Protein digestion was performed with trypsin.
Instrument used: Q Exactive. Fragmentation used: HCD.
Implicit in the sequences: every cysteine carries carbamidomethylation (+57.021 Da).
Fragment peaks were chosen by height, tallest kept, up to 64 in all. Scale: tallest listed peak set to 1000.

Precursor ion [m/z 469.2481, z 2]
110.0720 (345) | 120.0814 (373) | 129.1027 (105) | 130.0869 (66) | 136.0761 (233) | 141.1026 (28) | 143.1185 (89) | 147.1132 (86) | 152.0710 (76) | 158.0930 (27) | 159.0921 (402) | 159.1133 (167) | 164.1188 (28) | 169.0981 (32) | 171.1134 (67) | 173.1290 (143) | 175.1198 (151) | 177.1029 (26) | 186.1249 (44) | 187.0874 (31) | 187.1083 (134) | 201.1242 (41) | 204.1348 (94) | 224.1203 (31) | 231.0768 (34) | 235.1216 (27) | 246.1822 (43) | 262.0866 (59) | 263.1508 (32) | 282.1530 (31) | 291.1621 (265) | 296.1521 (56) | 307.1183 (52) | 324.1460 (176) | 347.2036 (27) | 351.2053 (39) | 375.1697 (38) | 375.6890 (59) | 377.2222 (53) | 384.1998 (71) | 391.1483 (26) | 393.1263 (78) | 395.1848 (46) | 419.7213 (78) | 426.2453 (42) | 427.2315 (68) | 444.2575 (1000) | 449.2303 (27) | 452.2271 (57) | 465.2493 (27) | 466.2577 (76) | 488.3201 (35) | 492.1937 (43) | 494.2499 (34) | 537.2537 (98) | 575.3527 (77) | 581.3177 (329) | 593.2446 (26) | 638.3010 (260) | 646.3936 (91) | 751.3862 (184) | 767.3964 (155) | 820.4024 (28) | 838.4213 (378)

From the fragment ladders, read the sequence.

The 2+ precursor ion, m/z 469.2481, has neutral mass 936.482 Da.

In the y series, reading runs from the C-terminus and begins at water plus a proton (19.018):
y1 147.1132: +128.0954 = K
y2 246.1822: +99.0690 = V
y3 377.2222: +131.0400 = M
y4 537.2537: +160.0315 = C(+57.02)
y5 638.3010: +101.0473 = T
y6 751.3862: +113.0852 = L/I
y7 838.4213: +87.0351 = S
Last y ion to MH+: 99.07 = V

Matched to VSITCMVK, 936.477 Da calc. Telling L from I takes more than these masses.

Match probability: 99%
Marked peaks: y1-18 at 129.1027, y1-17 at 130.0869, y1 at 147.1132, a2 at 159.1133, b2-18 at 169.0981, b2 at 187.1083, y2 at 246.1822, int(ITC) at 375.1697, y3 at 377.2222, int(CMV) at 391.1483, int(TCM) at 393.1263, int(TCMV) at 492.1937, y4 at 537.2537, y5 at 638.3010, y6 at 751.3862, y7-18 at 820.4024, y7 at 838.4213